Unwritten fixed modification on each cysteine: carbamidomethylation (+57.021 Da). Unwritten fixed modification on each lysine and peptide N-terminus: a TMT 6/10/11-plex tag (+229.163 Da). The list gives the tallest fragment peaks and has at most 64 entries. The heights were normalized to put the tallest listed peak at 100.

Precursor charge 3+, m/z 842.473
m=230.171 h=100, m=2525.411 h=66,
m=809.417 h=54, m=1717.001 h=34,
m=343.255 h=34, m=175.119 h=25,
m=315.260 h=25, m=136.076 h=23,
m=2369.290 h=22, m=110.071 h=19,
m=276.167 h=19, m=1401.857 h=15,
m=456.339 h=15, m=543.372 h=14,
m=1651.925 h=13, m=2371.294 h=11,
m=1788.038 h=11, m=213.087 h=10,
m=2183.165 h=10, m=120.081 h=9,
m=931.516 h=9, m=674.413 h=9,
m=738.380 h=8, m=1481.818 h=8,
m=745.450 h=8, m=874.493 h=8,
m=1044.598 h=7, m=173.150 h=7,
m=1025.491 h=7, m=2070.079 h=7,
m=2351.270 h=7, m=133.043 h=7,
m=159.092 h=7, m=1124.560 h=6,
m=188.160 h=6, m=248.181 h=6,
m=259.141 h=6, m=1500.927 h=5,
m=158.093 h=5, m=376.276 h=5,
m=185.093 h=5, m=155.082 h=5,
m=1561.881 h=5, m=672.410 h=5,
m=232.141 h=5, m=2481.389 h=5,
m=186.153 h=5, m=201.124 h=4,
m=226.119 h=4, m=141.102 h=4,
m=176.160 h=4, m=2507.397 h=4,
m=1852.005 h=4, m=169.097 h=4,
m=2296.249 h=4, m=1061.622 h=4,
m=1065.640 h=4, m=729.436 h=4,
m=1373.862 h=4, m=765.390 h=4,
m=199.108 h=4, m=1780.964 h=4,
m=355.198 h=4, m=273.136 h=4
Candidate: ILSMAEGIKVTDAPTYTTR (99%)
Modifications: only the fixed ones
Monoisotopic mass: 2524.3977 Da
Backbone bonds with an ion: 14 of 18
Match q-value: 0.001
Protein: CDKN2A-interacting protein (CDKN2AIP, Q9NXV6)
Peak labels:
  136.076 Y immonium
  141.102 internal AP-CO
  158.093 y1-NH3
  169.097 internal AP
  175.119 y1
  199.108 internal PT
  201.124 internal LS
  230.171 whole tag
  259.141 y2-NH3
  276.167 y2
  315.260 a1
  343.255 b1
  456.339 b2
  543.372 b3
  674.413 b4
  738.380 y6
  745.450 b5
  809.417 y7
  874.493 b6
  931.516 b7
  1025.491 y9
  1044.598 b8
  1124.560 y10
  1373.862 a9
  1401.857 b9
  1481.818 y11
  1500.927 b10
  1651.925 y13
  1717.001 b12
  1780.964 y14
  1788.038 b13
  1852.005 y15
  2070.079 y17
  2183.165 y18
  2525.411 p

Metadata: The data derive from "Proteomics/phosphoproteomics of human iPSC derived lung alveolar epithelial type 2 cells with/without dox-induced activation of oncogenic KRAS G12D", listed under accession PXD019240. The sample originates from Homo sapiens. Sample details: strain: iPSC line with NKX2-1 GFP and SFTPC tdTomato reporters; material: iPSC-derived alveolar epithelial type 2 cells; genotype: doxycycline-inducible KRAS G12D in AAVS1; extract: whole proteome; tmt mix: doxycycline vs vehicle. The proteins underwent trypsin digestion. Which instrument? Q Exactive HF-X. Multiply charged fragments may be listed at their singly charged m/z, since the data were charge-deconvoluted.